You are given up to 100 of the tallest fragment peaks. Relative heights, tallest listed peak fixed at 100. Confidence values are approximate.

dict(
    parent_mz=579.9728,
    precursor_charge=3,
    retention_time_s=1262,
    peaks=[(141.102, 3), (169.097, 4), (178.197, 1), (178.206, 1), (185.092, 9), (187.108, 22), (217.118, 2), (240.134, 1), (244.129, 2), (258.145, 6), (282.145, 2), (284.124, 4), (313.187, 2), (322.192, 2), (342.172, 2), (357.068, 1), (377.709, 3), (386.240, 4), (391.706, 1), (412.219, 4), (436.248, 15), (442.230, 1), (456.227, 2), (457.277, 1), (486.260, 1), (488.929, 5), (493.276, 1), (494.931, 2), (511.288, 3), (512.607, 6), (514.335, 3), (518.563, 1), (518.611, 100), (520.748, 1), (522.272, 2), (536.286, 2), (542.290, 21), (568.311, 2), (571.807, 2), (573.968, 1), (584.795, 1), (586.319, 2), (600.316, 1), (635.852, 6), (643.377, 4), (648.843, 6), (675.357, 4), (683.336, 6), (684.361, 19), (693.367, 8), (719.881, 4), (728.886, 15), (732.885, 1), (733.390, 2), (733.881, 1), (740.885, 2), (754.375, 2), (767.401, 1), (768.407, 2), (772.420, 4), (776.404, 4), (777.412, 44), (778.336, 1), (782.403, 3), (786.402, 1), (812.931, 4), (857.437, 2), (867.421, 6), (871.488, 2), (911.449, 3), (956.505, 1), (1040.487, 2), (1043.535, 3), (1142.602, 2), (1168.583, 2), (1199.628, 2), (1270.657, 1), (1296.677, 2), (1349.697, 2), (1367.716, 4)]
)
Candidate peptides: {"[Acetyl]-AAPADKVGDVEEKKAPA": "99%"}
PTMs: acetylation on the N-terminus
Molecular formula: C75H124N20O27
Calculated mass: 1736.8945 Da
Mass error: +1.2 ppm
Cleavages seen: 14 of 16
Stretches of unproven order: G8-D9, P16-A17
Fragment annotation: 518.611 [y15+++] | 777.412 [y15++] | 187.108 [y2+] | 542.290 [y16+++] | 684.361 [y13-H2O++] | 436.248 [y8++] | 728.886 [y14++] | 185.092 [b2+] | 693.367 [y13++] | 867.421 [b9+] | 258.145 [y3+] | 635.852 [y12++] | 776.404 [b15++] | 643.377 [y6+] | 812.931 [y16++] | 772.420 [y7+] | 1367.716 [y13-H2O+] | 412.219 [internal-PADK] | 386.240 [y4+] | 284.124 [internal-PAD] | 719.881 [y14-H2O++] | 169.097 [y2-H2O+] | 514.335 [y5+] | 377.709 [y7-H2O++] | 511.288 [internal-PADKV] | 1043.535 [y10+] | 322.192 [y6++] | 282.145 [b3+] | 768.407 [y15-H2O++] | 313.187 [y6-H2O++] | 571.807 [y11++] | 871.488 [y8+] | 1142.602 [y11+] | 522.272 [y10++] | 740.885 [b14++] | 568.311 [internal-PADKVG] | 244.129 [internal-DK] | 457.277 [internal-EKKA] | 486.260 [y14+++] | 767.401 [b15-H2O++] | 240.134 [y3-H2O+] | 573.968 [prec-H2O+++]

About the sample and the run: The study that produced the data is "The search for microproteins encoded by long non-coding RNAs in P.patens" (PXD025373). Source organism: Physcomitrium patens. Sample conditions: material: gametophore; extract: endogenous peptides. There was no protease digestion in this experiment. Acquisition details: instrument Q Exactive HF, fragmentation HCD.